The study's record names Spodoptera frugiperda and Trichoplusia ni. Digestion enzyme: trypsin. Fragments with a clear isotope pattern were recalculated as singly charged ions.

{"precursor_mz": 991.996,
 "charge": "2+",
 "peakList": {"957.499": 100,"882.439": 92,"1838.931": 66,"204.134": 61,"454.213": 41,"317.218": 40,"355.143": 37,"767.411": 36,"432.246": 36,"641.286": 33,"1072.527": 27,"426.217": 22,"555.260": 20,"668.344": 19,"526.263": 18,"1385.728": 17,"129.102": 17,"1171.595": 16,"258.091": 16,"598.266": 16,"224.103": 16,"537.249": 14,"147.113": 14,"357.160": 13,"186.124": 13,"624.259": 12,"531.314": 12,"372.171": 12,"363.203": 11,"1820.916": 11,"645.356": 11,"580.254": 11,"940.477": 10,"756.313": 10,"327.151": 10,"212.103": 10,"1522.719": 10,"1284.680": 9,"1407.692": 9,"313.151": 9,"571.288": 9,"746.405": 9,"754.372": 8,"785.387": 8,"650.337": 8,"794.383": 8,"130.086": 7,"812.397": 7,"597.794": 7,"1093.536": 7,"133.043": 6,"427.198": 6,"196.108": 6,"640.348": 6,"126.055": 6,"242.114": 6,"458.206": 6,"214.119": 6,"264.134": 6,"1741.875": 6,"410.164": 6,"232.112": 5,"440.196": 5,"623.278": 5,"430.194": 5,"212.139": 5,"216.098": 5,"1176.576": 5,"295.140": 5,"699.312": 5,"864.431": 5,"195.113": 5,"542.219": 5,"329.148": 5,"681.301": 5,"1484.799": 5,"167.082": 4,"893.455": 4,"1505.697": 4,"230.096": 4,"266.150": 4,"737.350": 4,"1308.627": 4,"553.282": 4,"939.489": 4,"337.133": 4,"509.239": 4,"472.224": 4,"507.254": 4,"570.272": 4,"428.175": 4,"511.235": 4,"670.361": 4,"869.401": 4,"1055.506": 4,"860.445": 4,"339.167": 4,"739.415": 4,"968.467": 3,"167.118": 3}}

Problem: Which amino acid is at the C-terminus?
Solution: Lysine, symbol K.

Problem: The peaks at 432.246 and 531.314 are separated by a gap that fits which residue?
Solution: The match is valine (V): gap 99.068, residue mass 99.068.

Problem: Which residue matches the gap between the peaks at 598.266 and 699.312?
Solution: A gap of 101.046 fits threonine (T), residue mass 101.048.

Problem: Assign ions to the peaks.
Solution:
  147.113 y1
  204.134 y2
  317.218 y3
  432.246 y4
  531.314 y5
  645.356 y6
  746.405 y7
  860.445 y8
  957.499 y9
  1072.527 y10
  1171.595 y11
  1284.680 y12
  1385.728 y13
  1484.799 y14
  1741.875 y16
  1838.931 y17
  242.114 b3
  339.167 b4
  598.266 b6
  699.312 b7
  812.397 b8
  129.102 y1-H2O
  130.086 y1-NH3
  186.124 y2-H2O
  939.489 y9-H2O
  940.477 y9-NH3
  1055.506 y10-NH3
  1820.916 y17-H2O
  224.103 b3-H2O
  580.254 b6-H2O
  681.301 b7-H2O
  794.383 b8-H2O
  893.455 b9-H2O
  214.119 a3
  570.272 a6
  167.118 int. PP-CO
  195.113 int. PP
  212.103 int. PN
  216.098 int. NT
  230.096 int. PC[Carbamidomethyl]-CO
  258.091 int. PC[Carbamidomethyl]
  295.140 int. PNT-H2O
  313.151 int. PNT
  329.148 int. NVD
  355.143 int. PPC[Carbamidomethyl]
  357.160 int. PC[Carbamidomethyl]V
  428.175 int. DPNT
  430.194 int. TNVD
  454.213 int. PPC[Carbamidomethyl]V
  458.206 int. PC[Carbamidomethyl]VT
  526.263 int. PNTNV
  555.260 int. PPC[Carbamidomethyl]VT
  571.288 int. PC[Carbamidomethyl]VTL
  641.286 int. PNTNVD
  668.344 int. PPC[Carbamidomethyl]VTL
  670.361 int. PC[Carbamidomethyl]VTLV
  133.043 C(cam) immonium

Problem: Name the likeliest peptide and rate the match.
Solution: GSPPC[Carbamidomethyl]VTLVDPNTNVDIGK (firm, 99%)

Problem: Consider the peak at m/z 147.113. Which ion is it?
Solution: Peak m/z 147.113 -> y1: the last residue (K), charge 1+.

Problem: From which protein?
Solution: Staphylococcal nuclease domain-containing protein 1 (SFRICE_007818, A0A2H1W6B7, Spodoptera frugiperda), residues 819 to 837; number of other genes with the same peptide: 1.